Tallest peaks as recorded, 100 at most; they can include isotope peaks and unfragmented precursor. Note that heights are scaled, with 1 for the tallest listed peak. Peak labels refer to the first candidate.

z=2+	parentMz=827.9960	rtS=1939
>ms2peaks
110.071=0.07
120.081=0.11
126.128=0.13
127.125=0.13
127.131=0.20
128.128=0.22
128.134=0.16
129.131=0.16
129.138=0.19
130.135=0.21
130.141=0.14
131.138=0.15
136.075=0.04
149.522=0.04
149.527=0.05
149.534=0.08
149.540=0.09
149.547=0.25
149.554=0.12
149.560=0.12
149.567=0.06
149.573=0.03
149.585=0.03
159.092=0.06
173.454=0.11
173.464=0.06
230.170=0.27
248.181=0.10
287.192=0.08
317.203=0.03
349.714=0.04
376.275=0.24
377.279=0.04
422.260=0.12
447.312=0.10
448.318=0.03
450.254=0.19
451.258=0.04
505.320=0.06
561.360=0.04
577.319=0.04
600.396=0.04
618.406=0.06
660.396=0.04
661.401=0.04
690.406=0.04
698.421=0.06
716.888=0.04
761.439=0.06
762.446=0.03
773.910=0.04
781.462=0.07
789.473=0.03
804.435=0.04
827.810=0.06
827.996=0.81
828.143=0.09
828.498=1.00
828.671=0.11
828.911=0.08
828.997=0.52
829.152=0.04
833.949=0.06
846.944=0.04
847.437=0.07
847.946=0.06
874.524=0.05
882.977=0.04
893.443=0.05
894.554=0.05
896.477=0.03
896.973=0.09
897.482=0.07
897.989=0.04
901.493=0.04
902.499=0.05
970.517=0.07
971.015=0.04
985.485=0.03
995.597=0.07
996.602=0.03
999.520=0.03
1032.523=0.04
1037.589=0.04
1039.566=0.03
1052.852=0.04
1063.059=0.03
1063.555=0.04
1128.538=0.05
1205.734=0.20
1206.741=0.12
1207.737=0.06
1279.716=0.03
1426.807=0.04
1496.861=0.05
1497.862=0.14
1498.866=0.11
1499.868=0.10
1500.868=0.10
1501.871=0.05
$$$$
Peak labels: 126.128 reporter ion | 127.125 reporter ion | 127.131 reporter ion | 128.128 reporter ion | 128.134 reporter ion | 129.131 reporter ion | 129.138 reporter ion | 130.135 reporter ion | 130.141 reporter ion | 131.138 reporter ion | 136.075 imm Y | 230.170 cleaved tag | 287.192 b1 | 376.275 y1 | 377.279 y1+i | 422.260 a2 | 450.254 b2 | 451.258 b2+i | 505.320 y2 | 600.396 y3-H2O | 618.406 y3 | 660.396 b4 | 761.439 b5 | 762.446 b5+i | 781.462 y4 | 827.996 precursor(2+) | 828.498 precursor(2+)+i | 828.997 precursor(2+)+2i | 874.524 b6 | 894.554 y5 | 995.597 y6 | 996.602 y6+i | 1037.589 b7 | 1205.734 y8 | 1206.741 y8+i | 1207.737 y8+2i | 1279.716 b9
Ranked matches:
  [TMT6plex]-GYPITLYLEK[TMT6plex], firm
PTMs: a TMT 6/10/11-plex tag on the N-terminus and a TMT 6/10/11-plex tag on K10
Molecular formula: C74[13C]8H129N13[15N]2O20
Explained intensity: 61%
Observed mass: 1653.977 Da
Peptide ends: one end was not made by the enzyme
Residues the ladder does not order: P3-I4

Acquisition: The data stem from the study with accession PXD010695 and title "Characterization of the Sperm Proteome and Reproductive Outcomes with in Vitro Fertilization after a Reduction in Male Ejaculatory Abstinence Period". The origin of the sample is Homo sapiens. Conditions of this sample: material: sperm from semen; clinical group: normal. The enzyme used for digestion was trypsin. MS instrument: Orbitrap Fusion | fragmentation: HCD.